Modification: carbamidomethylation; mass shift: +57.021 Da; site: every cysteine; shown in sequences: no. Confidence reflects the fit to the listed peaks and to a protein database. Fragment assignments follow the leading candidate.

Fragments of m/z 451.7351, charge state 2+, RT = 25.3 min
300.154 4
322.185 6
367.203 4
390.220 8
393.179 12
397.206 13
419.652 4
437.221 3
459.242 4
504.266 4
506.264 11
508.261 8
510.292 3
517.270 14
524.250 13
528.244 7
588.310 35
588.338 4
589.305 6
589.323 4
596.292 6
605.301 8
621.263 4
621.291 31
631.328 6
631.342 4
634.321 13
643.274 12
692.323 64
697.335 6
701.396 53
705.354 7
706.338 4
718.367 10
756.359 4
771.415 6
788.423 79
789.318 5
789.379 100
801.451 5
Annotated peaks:
y3	393.179
y4	506.264
y5	621.291
y6	692.323
y7	789.379
b4	397.206
b5	510.292
b7	756.359
int(ADL)	300.154
int(PADLM)	528.244
int(PADLMD)	643.274
Candidate sequences:
1. IPADLMDK [0.99]
Modifications: none; Calculated mass: 901.4579 Da; Mass error: -2.5 ppm; Protein: Elongation factor G (fusA, B8H414); Position in protein: 200-207; Organism: Caulobacter vibrioides; Precursor neutral mass: 901.456 Da; Cleavage: one end was not made by the enzyme; Order taken from the database: M6-D7

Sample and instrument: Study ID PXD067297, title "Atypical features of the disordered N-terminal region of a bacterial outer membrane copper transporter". This sample is of Caulobacter vibrioides NA1000 origin. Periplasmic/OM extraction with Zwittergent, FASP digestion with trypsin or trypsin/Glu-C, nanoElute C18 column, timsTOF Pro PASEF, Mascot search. Sample details: strain: NA1000; medium: PYE. Digestion protease: trypsin. Data acquired on timsTOF Pro.